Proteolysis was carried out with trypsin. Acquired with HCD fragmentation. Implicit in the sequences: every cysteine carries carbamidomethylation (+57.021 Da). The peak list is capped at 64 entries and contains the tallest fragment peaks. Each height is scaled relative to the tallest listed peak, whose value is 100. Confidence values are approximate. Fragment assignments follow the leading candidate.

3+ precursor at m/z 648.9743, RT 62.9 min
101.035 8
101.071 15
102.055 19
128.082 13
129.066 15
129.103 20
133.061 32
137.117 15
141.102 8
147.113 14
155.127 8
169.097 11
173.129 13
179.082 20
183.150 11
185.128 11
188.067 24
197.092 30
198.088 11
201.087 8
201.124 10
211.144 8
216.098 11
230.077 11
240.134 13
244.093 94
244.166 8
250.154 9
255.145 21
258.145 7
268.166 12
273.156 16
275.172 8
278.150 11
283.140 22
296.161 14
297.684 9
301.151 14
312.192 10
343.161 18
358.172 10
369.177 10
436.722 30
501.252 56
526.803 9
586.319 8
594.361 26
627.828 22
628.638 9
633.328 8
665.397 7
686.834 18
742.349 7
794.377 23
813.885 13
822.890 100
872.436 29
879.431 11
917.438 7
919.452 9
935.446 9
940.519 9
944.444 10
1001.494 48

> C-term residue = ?
That is lysine (K).

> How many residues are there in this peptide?
18 amino acid residues.

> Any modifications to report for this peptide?
Yes: carbamylation on the N-terminus.

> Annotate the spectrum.
y1: 147.113
y2: 275.172
y7: 872.436
y7++: 436.722
y12++: 686.834
y14++: 794.377
y15++: 822.890
y16++: 879.431
b1: 101.035
b2: 188.067
b3: 301.151
b4: 358.172
b10: 944.444
y1-H2O: 129.103
y2-NH3: 258.145
y13-NH3++: 742.349
y15-H2O++: 813.885
b3-H2O: 283.140
a3: 273.156
internal GA: 129.066
internal SL-CO: 173.129
internal SQ-H2O: 198.088
internal SL: 201.124
internal SQ: 216.098
imm Q: 101.071
imm E: 102.055

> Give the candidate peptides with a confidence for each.
(+43.01)-GSLGSQGAKDEPEEELQK - 0.99